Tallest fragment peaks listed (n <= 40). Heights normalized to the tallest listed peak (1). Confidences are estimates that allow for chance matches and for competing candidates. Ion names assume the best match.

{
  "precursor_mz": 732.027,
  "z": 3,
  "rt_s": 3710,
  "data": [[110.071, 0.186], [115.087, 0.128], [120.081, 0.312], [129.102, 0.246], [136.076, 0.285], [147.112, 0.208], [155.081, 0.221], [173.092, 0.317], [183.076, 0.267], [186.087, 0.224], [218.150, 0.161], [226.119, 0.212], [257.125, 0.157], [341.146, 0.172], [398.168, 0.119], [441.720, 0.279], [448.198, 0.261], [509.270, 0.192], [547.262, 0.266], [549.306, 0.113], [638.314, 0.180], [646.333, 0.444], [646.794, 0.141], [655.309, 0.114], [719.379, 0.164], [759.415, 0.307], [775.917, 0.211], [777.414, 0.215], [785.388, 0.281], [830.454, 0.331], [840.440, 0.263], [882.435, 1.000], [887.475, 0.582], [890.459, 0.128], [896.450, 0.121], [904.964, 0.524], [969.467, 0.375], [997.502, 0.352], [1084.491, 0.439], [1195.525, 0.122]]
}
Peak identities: imm. F at 120.08, y1-H2O at 129.10, y1 at 147.11, a2 at 173.09, b2-H2O at 183.08, y2 at 218.15, internal AGQ at 257.13, y5 at 549.31, y12 2+ at 719.38, y13 2+ at 775.92, y7 at 777.41, y14 2+ at 840.44, y15-NH3 2+ at 896.45, y15 2+ at 904.96, y17 2+ at 997.50
Likeliest peptide: EAGQEELRTQFQDIMTVAK
Match confidence: very likely
Other candidates: -
Modified residues: none
Intensity explained: 34%
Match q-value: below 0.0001
Organism: Mus musculus
Precursor neutral mass: 2193.059 Da
Further peaks fit a co-eluting peptide: YFHVVIAGPQDSPFEGGTFK/3 at m/z 732.70, with b3 at 448.20, y5 at 509.27, b4 at 547.26, y6 at 638.31, b5 at 646.33, b6 at 759.42, b7 at 830.45, y8 at 882.44, b8 at 887.48, y9 at 969.47, y10 at 1084.49

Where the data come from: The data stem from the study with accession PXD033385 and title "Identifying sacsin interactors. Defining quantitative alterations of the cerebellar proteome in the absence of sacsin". Organisms in this study: Homo sapiens and Mus musculus. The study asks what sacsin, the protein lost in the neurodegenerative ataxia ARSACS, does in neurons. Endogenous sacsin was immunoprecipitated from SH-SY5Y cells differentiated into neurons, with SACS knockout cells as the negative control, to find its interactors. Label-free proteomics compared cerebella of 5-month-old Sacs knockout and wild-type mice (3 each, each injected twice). Proteolysis was carried out with trypsin. Peptide fragmentation: HCD.